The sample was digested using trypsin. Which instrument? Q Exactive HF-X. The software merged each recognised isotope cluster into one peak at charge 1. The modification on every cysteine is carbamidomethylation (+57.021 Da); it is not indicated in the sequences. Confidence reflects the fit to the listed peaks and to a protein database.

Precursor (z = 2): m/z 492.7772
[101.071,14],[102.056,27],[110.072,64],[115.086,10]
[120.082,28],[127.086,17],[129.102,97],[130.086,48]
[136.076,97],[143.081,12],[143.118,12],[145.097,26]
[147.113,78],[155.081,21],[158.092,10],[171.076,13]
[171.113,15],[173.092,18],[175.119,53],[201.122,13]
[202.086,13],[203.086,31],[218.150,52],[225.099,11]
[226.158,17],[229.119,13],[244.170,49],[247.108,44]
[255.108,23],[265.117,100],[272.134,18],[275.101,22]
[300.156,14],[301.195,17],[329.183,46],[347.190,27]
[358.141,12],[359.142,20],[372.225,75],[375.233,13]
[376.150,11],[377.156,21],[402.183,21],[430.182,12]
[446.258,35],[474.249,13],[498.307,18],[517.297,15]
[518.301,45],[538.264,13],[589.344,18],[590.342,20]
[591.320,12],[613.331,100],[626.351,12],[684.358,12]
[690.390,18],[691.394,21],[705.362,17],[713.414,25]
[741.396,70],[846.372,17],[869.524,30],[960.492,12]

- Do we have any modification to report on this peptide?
  The answer is no.

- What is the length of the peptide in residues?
  Residue count: 9.

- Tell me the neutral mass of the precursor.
  M = (m/z − 1.00728) × 2 = 983.540 Da.

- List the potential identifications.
  DRIIDAGPK (almost certain, 99%)

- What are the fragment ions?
  613.331 is b5; 129.102 is y1-H2O; 147.113 is y1; 372.225 is y4; 741.396 is b7; 244.170 is y2; 130.086 is y1-NH3; 869.524 is y8; 713.414 is y7; 255.108 is b2-NH3; 272.134 is b2; 498.307 is b4; 300.156 is internal-IDA; 684.358 is b6

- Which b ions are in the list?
  b2, b4, b5, b6 and b7.